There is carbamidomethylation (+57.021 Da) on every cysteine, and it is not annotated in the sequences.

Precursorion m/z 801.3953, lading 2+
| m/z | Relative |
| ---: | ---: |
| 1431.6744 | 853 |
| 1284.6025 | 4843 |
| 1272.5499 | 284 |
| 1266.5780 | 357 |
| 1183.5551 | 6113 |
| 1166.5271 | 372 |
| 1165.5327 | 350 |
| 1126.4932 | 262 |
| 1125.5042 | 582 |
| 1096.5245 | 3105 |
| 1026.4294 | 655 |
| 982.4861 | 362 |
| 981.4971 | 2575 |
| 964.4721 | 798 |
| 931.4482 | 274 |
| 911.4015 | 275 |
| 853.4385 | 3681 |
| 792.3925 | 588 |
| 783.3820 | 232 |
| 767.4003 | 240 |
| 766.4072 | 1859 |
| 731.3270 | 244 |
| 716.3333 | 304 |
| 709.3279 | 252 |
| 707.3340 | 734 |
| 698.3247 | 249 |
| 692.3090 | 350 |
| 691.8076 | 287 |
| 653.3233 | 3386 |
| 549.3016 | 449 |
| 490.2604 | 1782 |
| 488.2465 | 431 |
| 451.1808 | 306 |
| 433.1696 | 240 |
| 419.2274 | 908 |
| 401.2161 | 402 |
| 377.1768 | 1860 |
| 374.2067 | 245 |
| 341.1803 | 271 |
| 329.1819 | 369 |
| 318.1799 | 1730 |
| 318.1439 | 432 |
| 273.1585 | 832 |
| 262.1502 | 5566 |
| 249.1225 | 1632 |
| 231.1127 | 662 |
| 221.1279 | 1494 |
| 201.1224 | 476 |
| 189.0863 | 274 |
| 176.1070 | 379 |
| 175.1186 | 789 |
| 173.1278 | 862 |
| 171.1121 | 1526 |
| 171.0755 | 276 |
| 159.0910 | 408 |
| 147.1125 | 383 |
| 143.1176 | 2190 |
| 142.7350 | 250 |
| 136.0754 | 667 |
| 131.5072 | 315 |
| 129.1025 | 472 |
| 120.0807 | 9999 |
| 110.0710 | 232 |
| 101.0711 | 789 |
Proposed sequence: GLFTSDQSLYLDSR
Estimated probability: 99%
Elemental formula: C70H108N18O25 | Theoretical neutral mass: 1600.7733 Da | Mass error: +1.7 ppm | Backbone bonds with an ion: 12 of 13 | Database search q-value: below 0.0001 | Source protein: Peroxidase (AXG93_4698s1150, A0A176VKJ0) | Residues: 263-276 | Protein's organism: Marchantia polymorpha | Precursor neutral mass: 1600.776 Da | Order not fixed by the main ion series: G1-L2
Identified fragments:
101.0711  imm. Q
120.0807  imm. F
136.0754  imm. Y
143.1176  a2
171.0755  int(TS-H2O)
171.1121  b2
173.1278  int(SL-CO)
175.1186  y1
189.0863  int(TS)
201.1224  int(SL)
221.1279  int(FT-CO)
231.1127  int(FT-H2O)
249.1225  int(FT)
262.1502  y2
318.1799  b3
329.1819  int(QSL)
377.1768  y3
401.2161  b4-H2O
419.2274  b4
451.1808  int(FTSD)
488.2465  b5-H2O
490.2604  y4
653.3233  y5
707.3340  y12-H2O^2
716.3333  y12^2
731.3270  b7-H2O
766.4072  y6
792.3925  parent-H2O^2
853.4385  y7
931.4482  b9-H2O
964.4721  y8-NH3
981.4971  y8
1096.5245  y9
1166.5271  y10-NH3
1183.5551  y10
1284.6025  y11
1431.6744  y12

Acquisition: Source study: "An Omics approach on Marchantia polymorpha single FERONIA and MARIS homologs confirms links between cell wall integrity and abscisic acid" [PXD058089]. The sample was obtained from Marchantia polymorpha. Sample details: run type: fraction series; material: thallus with rhizoids; pooled conditions: Tak-1, Tak-2, Mpfer-1, Mpmri-1; extract: strong cation exchange fractionation; fraction: SCX fraction 8. Proteolysis was carried out with trypsin. Instrument and fragmentation method: Q Exactive Plus, HCD.